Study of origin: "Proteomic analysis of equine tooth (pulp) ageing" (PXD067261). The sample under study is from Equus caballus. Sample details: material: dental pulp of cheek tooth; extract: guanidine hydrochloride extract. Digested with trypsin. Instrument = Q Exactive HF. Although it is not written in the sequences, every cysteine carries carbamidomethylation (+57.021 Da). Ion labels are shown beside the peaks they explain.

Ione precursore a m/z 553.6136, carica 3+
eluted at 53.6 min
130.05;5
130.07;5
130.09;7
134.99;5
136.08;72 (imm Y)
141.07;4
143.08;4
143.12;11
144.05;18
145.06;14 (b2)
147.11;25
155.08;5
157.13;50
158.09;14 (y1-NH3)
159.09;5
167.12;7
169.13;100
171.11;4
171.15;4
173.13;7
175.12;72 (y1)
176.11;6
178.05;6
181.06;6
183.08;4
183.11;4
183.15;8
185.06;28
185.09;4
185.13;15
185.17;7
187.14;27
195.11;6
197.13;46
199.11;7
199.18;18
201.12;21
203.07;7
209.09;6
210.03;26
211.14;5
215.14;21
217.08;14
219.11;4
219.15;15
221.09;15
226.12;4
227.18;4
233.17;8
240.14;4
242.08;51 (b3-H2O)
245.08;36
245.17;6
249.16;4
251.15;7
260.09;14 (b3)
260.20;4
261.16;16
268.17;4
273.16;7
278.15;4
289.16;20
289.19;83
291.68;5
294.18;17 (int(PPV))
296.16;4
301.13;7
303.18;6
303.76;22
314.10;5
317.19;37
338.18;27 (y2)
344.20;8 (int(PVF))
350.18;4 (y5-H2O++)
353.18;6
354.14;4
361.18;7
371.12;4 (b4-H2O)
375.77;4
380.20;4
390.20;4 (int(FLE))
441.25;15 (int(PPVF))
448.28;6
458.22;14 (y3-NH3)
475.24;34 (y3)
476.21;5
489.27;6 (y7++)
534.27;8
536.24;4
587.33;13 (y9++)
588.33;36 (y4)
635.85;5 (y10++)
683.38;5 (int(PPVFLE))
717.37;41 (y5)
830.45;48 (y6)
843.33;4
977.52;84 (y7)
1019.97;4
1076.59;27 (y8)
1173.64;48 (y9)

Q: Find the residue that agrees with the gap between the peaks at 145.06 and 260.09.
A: The residue mass of aspartate (D) is 115.03, which matches the gap of 115.03.

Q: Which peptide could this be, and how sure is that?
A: GSDEPPVFLEIHYR
Chance of being right: 0.99
Runners-up: none